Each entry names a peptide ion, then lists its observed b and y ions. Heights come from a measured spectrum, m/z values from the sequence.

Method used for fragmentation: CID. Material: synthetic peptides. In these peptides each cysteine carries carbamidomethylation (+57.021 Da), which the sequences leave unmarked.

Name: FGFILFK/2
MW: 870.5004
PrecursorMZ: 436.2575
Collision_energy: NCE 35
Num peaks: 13
147.113 8 y1
205.097 43 b2
260.678 2 y4^2
294.181 25 y2
334.213 10 y5^2
352.166 28 b3
407.265 41 y3
465.250 10 b4
520.349 45 y4
578.334 11 b5
667.418 100 y5
724.439 76 y6
725.402 41 b6

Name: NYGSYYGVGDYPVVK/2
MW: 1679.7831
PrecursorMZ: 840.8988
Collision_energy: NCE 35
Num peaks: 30
278.114 4 b2
335.135 5 b3
345.250 3 y3
389.211 3 y7^2
422.167 4 b4
438.745 3 y8^2
442.302 33 y4
467.256 3 y9^2
548.787 3 y10^2
585.230 4 b5
605.366 32 y5
630.319 4 y11^2
702.346 4 y13^2
720.393 21 y6
748.294 18 b6
777.414 100 y7
783.877 13 y14^2
805.315 12 b7
876.483 22 y8
904.384 25 b8
933.504 76 y9
961.405 12 b9
1076.432 17 b10
1096.567 67 y10
1239.495 21 b11
1259.631 20 y11
1346.663 16 y12
1403.684 18 y13
1435.616 4 b13
1534.685 18 b14

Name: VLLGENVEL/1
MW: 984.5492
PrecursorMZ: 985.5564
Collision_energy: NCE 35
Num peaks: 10
326.244 3 b3
383.265 4 b4
474.256 4 y4
512.308 10 b5
626.351 18 b6
660.320 6 y6
725.419 93 b7
773.404 46 y7
854.462 100 b8
886.488 2 y8

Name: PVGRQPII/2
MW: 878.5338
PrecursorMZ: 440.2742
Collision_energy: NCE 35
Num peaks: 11
197.128 10 b2
269.658 2 b5^2
318.185 15 b6^2
342.239 5 y3
374.727 100 b7^2
391.748 2 y7^2
410.251 3 b4
538.310 10 b5
683.420 43 y6
748.446 7 b7
782.488 6 y7

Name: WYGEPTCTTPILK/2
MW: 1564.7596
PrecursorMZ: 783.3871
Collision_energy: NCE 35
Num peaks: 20
260.197 6 y2
350.150 13 b2
407.171 4 b3
470.334 9 y4
515.784 8 y9^2
536.214 21 b4
571.381 4 y5
608.816 1 y11^2
672.429 4 y6
690.347 5 y12^2
734.314 1 b6
832.460 3 y7
933.507 2 y8
995.393 1 b8
1030.560 100 y9
1096.440 4 b9
1159.603 4 y10
1216.624 39 y11
1306.577 2 b11
1419.661 2 b12